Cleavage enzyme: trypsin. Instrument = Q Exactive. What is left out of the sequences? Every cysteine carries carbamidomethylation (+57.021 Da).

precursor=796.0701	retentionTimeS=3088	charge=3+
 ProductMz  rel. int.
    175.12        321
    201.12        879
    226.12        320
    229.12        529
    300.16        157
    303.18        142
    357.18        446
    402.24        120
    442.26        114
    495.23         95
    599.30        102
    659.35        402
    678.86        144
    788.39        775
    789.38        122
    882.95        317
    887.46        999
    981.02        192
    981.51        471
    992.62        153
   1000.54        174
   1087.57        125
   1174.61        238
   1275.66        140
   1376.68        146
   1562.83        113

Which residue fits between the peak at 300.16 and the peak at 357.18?
Peak-to-peak difference 57.02; matches glycine (G), residue mass 57.02.

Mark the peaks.
y1 175.12
y2 303.18
y3 402.24
y5 659.35
y6 788.39
y7 887.46
y8 1000.54
y9 1087.57
y10 1174.61
y11 1275.66
y12 1376.68
b2 229.12
b3 300.16
b4 357.18
b6 599.30
a2 201.12
int. PQ 226.12

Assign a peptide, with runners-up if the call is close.
DIAGIEPQWTTSSIVEEQVQR, almost certain

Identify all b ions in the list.
b2, b3, b4 and b6.

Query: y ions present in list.
y1, y2, y3, y5, y6, y7, y8, y9, y10, y11 and y12.